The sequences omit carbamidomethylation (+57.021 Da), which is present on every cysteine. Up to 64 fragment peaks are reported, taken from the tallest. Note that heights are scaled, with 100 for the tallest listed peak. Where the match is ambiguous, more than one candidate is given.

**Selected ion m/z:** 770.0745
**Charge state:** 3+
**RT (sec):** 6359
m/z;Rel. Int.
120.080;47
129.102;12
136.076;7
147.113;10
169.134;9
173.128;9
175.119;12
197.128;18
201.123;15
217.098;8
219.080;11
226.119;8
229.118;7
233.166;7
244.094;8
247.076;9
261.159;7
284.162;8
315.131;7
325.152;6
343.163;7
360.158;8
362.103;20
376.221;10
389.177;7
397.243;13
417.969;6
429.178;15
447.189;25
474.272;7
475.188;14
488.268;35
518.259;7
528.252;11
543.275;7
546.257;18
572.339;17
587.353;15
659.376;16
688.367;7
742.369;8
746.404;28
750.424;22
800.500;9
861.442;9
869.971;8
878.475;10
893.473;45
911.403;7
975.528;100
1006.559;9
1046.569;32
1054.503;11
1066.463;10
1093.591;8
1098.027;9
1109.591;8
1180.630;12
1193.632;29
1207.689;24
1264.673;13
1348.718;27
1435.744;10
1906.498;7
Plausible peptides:
1. ETFSVPVISPASSLFSSPVASAK	0.99
Formula: C105H166N24O34
Error: +0.8 ppm
Share of listed intensity explained: 37%
Backbone bonds with an ion: 11 of 22
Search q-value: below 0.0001
Protein: HECT-domain (Ubiquitin-transferase) domain-containing protein (TGME49_291980, S8F0G4)
Location: 3218-3240
Taxon: Toxoplasma gondii
Stretches of unproven order: E1-I8, P10-A11, P18-V19, A20-A22
Marked peaks:
147.113: y1+
376.221: y4+
572.339: y6+
659.376: y7+
746.404: y8+
893.473: y9+
1006.559: y10+
1093.591: y11+
1180.630: y12+
1348.718: y14+
1435.744: y15+
129.102: y1-H2O+
201.123: y2-NH3+
360.158: b3-H2O+
447.189: b4-H2O+
546.257: b5-H2O+
742.369: b7-H2O+
284.162: SVP internal
343.163: SPAS internal
397.243: PVIS internal
120.080: imm. F

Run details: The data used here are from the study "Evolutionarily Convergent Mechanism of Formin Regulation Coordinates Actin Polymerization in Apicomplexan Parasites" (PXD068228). The specimen is from Toxoplasma gondii ME49. Conditions of this sample: strain: ME49; extract: in-gel tryptic digest. The proteins underwent trypsin digestion. Instrument for these spectra: Orbitrap Eclipse.